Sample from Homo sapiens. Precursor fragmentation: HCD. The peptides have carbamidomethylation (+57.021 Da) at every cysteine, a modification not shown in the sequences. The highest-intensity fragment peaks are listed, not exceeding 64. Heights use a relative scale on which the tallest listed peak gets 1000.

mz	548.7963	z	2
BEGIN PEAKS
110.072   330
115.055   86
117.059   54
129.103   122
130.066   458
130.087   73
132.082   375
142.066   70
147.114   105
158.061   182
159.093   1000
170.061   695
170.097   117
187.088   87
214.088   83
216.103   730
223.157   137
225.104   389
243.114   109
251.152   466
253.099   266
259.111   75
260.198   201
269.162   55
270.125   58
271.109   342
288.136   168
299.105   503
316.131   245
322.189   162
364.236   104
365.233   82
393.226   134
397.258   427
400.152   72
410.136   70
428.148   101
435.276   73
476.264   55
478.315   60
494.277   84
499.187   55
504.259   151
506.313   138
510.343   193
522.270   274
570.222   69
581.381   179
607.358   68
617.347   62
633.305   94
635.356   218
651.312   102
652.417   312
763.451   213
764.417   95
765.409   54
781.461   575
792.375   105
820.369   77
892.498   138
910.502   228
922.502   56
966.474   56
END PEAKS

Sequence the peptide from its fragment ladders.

For precursor m/z 548.7963 and charge 2+: neutral mass 1095.578 Da.

The y series is read from the C-terminus and starts from water plus a proton (19.018):
y1 147.114: +128.096 = K
y2 260.198: +113.084 = L/I
y3 397.258: +137.060 = H
y4 510.343: +113.085 = L/I
y5 581.381: +71.038 = A
y6 652.417: +71.036 = A
y7 781.461: +129.044 = E
y8 910.502: +129.041 = E
Delta mass, final y ion to intact peptide (MH+): 186.08 = W

It matches WEEAALHLK, which is 1095.571 Da by calculation. The ladders do not distinguish L from I.

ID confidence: 0.99
Matched peaks: imm H at 110.072, y1-H2O at 129.103, y1-NH3 at 130.087, y1 at 147.114, imm W at 159.093, y2 at 260.198, a2 at 288.136, b2 at 316.131, internal-ALH at 322.189, internal-LHL at 364.236, internal-AALH at 393.226, y3 at 397.258, internal-ALHL at 435.276, y4 at 510.343, y5 at 581.381, y6 at 652.417, y7-H2O at 763.451, y7 at 781.461, y8-H2O at 892.498, y8 at 910.502